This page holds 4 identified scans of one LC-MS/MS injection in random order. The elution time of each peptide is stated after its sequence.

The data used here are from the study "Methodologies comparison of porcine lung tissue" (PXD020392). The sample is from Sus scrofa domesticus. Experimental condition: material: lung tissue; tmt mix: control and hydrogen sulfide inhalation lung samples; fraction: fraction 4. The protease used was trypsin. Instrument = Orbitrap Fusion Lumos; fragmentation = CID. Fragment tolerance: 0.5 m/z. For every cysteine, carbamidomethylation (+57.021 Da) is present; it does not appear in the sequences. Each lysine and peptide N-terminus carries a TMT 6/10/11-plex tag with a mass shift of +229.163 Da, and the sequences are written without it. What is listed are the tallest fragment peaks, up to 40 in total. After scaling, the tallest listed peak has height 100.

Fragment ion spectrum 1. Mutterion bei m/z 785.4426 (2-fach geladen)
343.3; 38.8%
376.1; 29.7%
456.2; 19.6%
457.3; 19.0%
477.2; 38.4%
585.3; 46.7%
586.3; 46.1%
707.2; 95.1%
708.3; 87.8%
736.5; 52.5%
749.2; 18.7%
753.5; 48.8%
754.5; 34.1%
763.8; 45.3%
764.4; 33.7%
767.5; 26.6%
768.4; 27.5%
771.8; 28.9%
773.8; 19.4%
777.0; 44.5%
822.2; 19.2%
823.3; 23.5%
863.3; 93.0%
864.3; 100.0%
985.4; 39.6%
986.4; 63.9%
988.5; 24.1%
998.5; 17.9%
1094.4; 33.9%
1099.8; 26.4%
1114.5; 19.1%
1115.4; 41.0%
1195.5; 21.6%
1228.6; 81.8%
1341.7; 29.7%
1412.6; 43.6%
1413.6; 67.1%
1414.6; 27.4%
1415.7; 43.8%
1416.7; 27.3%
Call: LLEYDTETK, probability 99%
Peaks accounted for: y4 = 707.2 | b5 = 863.3 | b3 = 585.3 | y6 = 985.4 | b1 = 343.3 | y2 = 477.2 | y1 = 376.1 | b2 = 456.2 | y5 = 822.2 | y7 = 1114.5
RT: 53.6 min

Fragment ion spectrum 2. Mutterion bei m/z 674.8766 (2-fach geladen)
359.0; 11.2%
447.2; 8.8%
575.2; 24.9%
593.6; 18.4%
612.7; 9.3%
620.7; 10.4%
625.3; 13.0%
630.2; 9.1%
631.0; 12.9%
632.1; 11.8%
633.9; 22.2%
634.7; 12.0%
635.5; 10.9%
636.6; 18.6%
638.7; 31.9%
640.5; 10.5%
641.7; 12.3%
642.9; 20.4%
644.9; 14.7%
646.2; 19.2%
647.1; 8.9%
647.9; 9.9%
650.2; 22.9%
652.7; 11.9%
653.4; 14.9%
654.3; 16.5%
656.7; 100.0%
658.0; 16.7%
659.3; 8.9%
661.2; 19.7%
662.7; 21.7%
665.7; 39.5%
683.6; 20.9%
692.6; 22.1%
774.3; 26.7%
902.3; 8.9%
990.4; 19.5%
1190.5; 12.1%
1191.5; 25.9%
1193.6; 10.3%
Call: ETGQEGAAK, probability 98%
Peaks accounted for: precursor-H2O 2+ = 665.7 | b5 = 774.3 | y4 = 575.2 | y8 = 990.4 | b1 = 359.0 | b7 = 902.3 | y2 = 447.2
RT: 18.9 min

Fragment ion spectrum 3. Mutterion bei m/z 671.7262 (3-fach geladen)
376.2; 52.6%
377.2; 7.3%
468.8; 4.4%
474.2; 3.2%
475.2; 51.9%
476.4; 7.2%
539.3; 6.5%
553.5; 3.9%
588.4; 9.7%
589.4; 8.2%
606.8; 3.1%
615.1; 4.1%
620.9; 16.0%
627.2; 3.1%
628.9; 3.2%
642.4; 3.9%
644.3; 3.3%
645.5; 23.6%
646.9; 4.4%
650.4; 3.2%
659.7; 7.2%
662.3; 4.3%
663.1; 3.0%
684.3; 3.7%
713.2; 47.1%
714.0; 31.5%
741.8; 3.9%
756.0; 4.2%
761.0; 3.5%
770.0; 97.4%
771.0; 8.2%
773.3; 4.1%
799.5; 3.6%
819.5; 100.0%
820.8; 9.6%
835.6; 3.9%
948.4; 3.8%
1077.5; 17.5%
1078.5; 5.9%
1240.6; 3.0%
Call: LLLDTYEYQGLVK, probability 99%
Peaks accounted for: b12 2+ = 819.5 | b11 2+ = 770.0 | y1 = 376.2 | y2 = 475.2 | b10 2+ = 713.2 | y4 = 645.5 | b7 = 1077.5 | b8 2+ = 620.9 | y3 = 588.4 | y1 M+1 = 377.2 | y2 M+1 = 476.4 | b7 2+ = 539.3 | b7 M+1 = 1078.5 | y6 2+ = 468.8 | b6 = 948.4 | b4 = 684.3 | b11-H2O 2+ = 761.0 | b8 = 1240.6
RT: 80.8 min

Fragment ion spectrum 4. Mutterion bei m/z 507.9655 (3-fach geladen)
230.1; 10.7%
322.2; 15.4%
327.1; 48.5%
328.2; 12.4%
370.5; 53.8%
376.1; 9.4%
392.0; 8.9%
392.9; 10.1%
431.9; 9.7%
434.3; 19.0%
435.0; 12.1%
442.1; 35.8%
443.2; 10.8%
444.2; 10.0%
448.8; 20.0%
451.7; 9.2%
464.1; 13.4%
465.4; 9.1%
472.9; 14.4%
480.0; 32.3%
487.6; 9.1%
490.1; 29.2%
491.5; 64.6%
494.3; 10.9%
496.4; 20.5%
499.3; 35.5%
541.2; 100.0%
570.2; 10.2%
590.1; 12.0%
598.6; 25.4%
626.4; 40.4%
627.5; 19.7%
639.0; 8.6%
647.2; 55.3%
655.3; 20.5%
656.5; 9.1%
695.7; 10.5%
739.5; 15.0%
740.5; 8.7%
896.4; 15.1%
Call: VALILQNVDPPN, probability 99%
Peaks accounted for: y5 = 541.2 | b7 2+ = 491.5 | b10 2+ = 647.2 | b5 2+ = 370.5 | y3 = 327.1 | b4 = 626.4 | y4 = 442.1 | b9 2+ = 598.6 | y6 = 655.3 | b4 M+1 = 627.5 | b6 2+ = 434.3 | y8 = 896.4 | b5 = 739.5 | y4 M+1 = 443.2 | y2 = 230.1 | b5 M+1 = 740.5
RT: 81.7 min